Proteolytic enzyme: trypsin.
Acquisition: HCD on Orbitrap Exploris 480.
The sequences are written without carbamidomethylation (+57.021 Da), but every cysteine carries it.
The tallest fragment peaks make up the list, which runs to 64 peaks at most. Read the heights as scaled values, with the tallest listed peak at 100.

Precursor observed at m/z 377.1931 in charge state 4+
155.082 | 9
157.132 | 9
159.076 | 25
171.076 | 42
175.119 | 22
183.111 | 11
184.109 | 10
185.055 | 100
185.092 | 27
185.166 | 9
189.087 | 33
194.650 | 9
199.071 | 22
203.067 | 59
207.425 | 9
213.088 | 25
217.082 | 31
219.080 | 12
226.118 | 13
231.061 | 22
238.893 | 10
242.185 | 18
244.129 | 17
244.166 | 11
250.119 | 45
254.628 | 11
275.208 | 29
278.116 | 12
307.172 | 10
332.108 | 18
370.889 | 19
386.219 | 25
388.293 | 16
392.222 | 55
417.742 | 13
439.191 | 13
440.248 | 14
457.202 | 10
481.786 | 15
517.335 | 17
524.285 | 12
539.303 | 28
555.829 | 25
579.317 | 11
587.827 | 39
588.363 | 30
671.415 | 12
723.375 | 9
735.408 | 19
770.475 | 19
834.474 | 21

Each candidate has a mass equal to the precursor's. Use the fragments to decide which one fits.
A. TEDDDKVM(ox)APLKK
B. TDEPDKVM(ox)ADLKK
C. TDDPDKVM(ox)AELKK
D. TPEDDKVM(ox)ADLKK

C.

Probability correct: 99%
Explained peaks:
189.09	a(2)
194.65	y(3)^2+
199.07	b(2)-H2O
217.08	b(2)
275.21	y(2)
332.11	b(3)
388.29	y(3)
392.22	y(10)^3+
417.74	y(7)^2+
440.25	int. PDKV
481.79	y(8)^2+
517.34	y(4)
539.30	y(9)^2+
555.83	y(10)-CH4SO^2+
579.32	y(10)-NH3^2+
587.83	y(10)^2+
735.41	y(6)
770.48	y(7)-CH4SO
834.47	y(7)